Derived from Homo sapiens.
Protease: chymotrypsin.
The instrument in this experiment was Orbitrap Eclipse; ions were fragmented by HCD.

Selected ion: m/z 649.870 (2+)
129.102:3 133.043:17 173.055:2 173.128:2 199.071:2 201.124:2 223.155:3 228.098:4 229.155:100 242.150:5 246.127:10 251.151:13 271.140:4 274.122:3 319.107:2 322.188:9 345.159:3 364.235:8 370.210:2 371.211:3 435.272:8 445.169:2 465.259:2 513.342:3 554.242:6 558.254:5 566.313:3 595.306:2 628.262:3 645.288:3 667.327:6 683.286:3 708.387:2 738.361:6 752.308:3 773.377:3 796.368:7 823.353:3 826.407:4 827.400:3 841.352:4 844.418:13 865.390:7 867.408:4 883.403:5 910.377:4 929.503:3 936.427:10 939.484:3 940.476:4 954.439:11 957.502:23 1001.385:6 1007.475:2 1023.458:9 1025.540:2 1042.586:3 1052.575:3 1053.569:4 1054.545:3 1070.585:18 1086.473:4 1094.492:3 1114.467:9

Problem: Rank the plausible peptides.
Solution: LSDNQSKALIPL 99%

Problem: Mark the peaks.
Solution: y2+ = 229.155, y8++ = 435.272, b2+ = 201.124, b5+ = 558.254, b6+ = 645.288, b7+ = 773.377, b8+ = 844.418, b9+ = 957.502, b10+ = 1070.585, b6-NH3+ = 628.262, b8-H2O+ = 826.407, b9-H2O+ = 939.484, b9-NH3+ = 940.476, b10-H2O+ = 1052.575, a2+ = 173.128, a9+ = 929.503, a10+ = 1042.586, SDNQ internal = 445.169

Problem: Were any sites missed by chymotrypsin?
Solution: 2 (after L1 and L9).

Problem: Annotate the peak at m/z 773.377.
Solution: Peak at m/z 773.377, assigned b7+: the first 7 residues (LSDNQSK), charge 1+.

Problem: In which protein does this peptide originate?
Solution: Leucine-rich repeat-containing protein 7 (LRRC7, Q96NW7), residues 398 to 409.

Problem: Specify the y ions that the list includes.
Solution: y2 and y8.